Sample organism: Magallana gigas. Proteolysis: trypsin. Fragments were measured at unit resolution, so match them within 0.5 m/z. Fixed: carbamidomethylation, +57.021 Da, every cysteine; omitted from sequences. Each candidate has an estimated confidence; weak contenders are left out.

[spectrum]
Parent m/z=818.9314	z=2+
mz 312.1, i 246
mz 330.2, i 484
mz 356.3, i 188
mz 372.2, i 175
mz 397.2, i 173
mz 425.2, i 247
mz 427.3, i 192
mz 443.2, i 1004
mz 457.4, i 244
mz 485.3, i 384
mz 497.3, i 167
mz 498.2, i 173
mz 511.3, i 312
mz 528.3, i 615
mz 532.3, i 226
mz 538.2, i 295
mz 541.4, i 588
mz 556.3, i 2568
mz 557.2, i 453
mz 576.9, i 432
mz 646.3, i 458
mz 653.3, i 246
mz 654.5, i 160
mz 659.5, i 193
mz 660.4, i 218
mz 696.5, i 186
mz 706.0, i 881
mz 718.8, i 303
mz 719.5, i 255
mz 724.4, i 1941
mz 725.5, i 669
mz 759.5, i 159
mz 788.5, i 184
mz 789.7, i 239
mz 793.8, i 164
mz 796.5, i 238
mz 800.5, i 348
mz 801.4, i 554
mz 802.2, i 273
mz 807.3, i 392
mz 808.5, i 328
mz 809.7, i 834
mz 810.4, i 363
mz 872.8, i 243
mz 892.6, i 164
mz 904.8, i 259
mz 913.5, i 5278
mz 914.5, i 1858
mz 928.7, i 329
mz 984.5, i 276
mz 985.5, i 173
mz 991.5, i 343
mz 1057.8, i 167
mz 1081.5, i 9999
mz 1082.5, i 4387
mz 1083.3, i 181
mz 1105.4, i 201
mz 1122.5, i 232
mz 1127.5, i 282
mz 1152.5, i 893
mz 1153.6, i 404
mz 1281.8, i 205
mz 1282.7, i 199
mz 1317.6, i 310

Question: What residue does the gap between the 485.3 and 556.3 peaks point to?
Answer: That is a gap of 71.0, so it matches alanine (A) (residue mass 71.0).

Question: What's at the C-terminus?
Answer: Arginine [R].

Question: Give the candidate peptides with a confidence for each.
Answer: IIEEAPAPGLNEEVR 99%

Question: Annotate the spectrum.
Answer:
- y4, 532.3
- y5, 646.3
- y8, 913.5
- y9, 984.5
- y10, 1081.5
- y10++, 541.4
- y11, 1152.5
- y11++, 576.9
- y13++, 706.0
- b4, 485.3
- b5, 556.3
- b6, 653.3
- b7, 724.4
- b10, 991.5
- b5-H2O, 538.2
- a5, 528.3
- p-H2O++, 809.7
- b5 isotope, 557.2
- b7 isotope, 725.5
- y8 isotope, 914.5
- y9 isotope, 985.5
- y10 isotope, 1082.5
- y11 isotope, 1153.6

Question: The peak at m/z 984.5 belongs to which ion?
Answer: m/z: 984.5 | Ion: y9 | Description: the last 9 residues (APGLNEEVR), charge 1+

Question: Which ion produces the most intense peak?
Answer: The peak at m/z 1081.5 belongs to y10, i.e. the last 10 residues (PAPGLNEEVR), charge 1+.